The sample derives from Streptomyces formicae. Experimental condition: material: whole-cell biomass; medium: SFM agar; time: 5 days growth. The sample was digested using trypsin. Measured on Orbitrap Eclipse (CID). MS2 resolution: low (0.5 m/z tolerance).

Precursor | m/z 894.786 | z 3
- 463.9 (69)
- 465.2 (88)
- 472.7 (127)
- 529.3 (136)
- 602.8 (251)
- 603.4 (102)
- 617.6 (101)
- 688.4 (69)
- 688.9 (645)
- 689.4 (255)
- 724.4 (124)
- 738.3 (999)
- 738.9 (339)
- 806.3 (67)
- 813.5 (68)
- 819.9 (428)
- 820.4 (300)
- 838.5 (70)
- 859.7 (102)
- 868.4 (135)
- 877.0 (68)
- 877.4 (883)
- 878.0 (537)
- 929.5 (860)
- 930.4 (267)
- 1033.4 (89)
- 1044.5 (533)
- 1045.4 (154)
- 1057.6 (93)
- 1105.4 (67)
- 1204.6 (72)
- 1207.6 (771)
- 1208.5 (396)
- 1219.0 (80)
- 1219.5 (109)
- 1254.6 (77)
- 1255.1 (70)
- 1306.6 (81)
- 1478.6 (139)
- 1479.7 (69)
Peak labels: 929.5 -> y9, 465.2 -> y9++, 1044.5 -> y10 +D, 1207.6 -> y11 +Y, 1306.6 -> y12 +V, 1478.6 -> y14 +GD, 813.5 -> y15++ +F, 472.7 -> b7++, 1057.6 -> b8 +L, 529.3 -> b8++, 1204.6 -> b9 +F, 602.8 -> b9++, 688.9 -> b11++ +GD, 738.3 -> b12++ +V, 819.9 -> b13++ +Y, 877.4 -> b14++ +D, 1033.4 -> b17++ +PNT, 1105.4 -> b19++ +GS, 1219.5 -> b21++ +VQ, 1254.6 -> b22++ +A, 868.4 -> b14-H2O++, 930.4 -> y9 isotope, 1045.4 -> y10 isotope, 1208.5 -> y11 isotope, 1479.7 -> y14 isotope
Rank 1: [+304.2071]-HTVGTSGLFGDVYDPNTGSVQAR
Match confidence: confident, 99%
Next best: none close
PTMs: a TMTpro tag on the N-terminus
Bond coverage: 11 of 22
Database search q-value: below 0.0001
Source protein: methylmalonate-semialdehyde dehydrogenase (CoA acylating) (KY5_7614, A0A291QM61)
Taxon: Streptomyces formicae
Precursor neutral mass: 2681.336 Da
Stretches of unproven order: H1-G7, G10-D11, P15-T17, G18-S19, V20-Q21